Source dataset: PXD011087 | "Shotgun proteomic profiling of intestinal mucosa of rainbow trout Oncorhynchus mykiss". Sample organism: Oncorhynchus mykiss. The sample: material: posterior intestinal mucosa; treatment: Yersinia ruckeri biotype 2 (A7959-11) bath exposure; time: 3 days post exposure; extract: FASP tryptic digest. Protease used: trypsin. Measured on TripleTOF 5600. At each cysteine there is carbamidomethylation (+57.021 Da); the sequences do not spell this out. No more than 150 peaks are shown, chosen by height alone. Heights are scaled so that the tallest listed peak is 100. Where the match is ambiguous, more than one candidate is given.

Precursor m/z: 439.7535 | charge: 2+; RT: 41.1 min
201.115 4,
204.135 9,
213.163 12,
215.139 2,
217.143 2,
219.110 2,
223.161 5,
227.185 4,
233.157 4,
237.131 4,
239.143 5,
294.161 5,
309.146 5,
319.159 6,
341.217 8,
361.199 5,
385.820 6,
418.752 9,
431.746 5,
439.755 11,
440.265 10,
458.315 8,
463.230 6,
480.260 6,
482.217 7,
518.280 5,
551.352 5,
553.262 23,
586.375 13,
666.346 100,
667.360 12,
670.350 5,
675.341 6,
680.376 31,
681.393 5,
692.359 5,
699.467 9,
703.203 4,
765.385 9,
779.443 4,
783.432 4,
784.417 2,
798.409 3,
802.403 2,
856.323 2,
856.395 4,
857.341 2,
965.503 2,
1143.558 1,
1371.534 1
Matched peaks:
204.135 → y2+ +GK
319.159 → y3+ +D
482.217 → y4+ +Y
553.262 → y5+ +A
666.346 → y6+ +L
213.163 → b2+ +LV
439.755 → prec++
Putative peptide: LVLAYDGK [very high, 98%]
Modifications: none
Elemental formula: C41H67N9O12
Bonds covered: 5 of 7
Neutral mass: 877.492 Da